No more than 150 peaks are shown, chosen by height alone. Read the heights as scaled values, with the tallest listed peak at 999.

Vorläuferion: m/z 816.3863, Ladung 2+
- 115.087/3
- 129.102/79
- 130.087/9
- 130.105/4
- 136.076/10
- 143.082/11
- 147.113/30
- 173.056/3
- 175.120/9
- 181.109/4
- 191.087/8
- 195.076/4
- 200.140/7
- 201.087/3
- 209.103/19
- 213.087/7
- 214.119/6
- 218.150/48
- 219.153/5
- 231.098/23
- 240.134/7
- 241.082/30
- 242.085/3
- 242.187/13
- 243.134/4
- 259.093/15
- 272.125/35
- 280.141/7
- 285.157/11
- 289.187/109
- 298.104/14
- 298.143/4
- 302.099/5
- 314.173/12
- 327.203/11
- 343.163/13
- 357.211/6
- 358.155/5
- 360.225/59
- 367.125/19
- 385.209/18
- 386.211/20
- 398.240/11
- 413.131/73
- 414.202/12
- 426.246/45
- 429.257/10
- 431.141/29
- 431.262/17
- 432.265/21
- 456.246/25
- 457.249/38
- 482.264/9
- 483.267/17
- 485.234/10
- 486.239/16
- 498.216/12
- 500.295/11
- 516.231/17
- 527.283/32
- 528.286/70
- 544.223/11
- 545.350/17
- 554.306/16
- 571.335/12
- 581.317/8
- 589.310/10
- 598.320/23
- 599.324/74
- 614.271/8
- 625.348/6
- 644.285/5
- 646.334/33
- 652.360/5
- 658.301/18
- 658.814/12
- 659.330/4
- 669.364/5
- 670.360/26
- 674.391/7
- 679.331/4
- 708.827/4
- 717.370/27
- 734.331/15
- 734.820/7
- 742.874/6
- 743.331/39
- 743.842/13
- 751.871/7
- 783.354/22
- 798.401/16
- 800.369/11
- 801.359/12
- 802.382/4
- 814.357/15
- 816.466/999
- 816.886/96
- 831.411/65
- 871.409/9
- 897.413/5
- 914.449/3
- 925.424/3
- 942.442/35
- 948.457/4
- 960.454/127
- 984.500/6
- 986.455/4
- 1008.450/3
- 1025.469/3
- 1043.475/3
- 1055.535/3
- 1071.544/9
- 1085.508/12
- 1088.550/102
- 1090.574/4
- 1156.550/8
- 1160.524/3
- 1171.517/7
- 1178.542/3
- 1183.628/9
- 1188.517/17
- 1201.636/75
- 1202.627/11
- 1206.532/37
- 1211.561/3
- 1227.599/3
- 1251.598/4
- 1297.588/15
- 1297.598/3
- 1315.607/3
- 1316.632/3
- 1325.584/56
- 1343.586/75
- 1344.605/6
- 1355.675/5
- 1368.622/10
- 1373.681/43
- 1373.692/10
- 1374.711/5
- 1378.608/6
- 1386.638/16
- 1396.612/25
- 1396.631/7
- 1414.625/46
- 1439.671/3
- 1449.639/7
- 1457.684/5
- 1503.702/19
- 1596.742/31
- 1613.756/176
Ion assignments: y1 +K = 147.11, y2 +A = 218.15, y3 +A = 289.19, y4 +H = 426.25, y5 +Y = 589.31, y6 +G = 646.33, y7 +A = 717.37, y8 +N = 831.41, y9 +E = 960.45, y10 +K = 1088.55, y11 +L = 1201.64, y13 +GD = 1373.68, y14^2 +E = 751.87, b2 +EE = 259.09, b4 +GD = 431.14, b5 +L = 544.22, b7 +KE = 801.36, b10 +NAG = 1043.48, b11 +Y = 1206.53, b12 +H = 1343.59, b13 +A = 1414.63, b14^2 +A = 743.33, y1-H2O = 129.10, y1-NH3 = 130.09, y2-H2O = 200.14, y9-H2O = 942.44, y11-H2O = 1183.63, y13-H2O = 1355.68, b2-H2O = 241.08, b3-H2O = 298.10, b4-H2O = 413.13, b7-H2O = 783.35, b11-H2O = 1188.52, b12-H2O = 1325.58, b13-H2O = 1396.61, b14-H2O^2 = 734.33, b14-NH3^2 = 734.82, a2 = 231.10, a5 = 516.23, a11 = 1178.54, a13 = 1386.64, AA-CO internal = 115.09, AA internal = 143.08, GD internal = 173.06, HA-CO internal = 181.11, HA internal = 209.10, LK internal = 242.19, HAA internal = 280.14, EGD internal = 302.10, DLK internal = 357.21, GYH internal = 358.16, imm. Y = 136.08, y1-H2O isotope = 130.11, y2 isotope = 219.15, b2-H2O isotope = 242.09
Rank 1: EEGDLKENAGYHAAK - firm
Theoretical neutral mass: 1630.7587 Da | Matched intensity: 39% | Backbone bonds with an ion: 13 of 14 | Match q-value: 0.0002 | Protein: Transcription elongation factor GreA (greA, A0ABY3Z1D4) | Residues: 43-57 | Organism: Streptomyces rimosus | Order not shown by the fragments: G3-D4

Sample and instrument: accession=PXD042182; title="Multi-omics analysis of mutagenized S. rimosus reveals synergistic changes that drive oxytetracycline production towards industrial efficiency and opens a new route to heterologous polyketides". The material is from Streptomyces rimosus subsp. rimosus. Conditions of this sample: material: cells. Digestion: trypsin. The measurements were made on Q Exactive HF. Peaks come from MaxQuant's processed lists, in which most multiply charged fragments are given as 1+.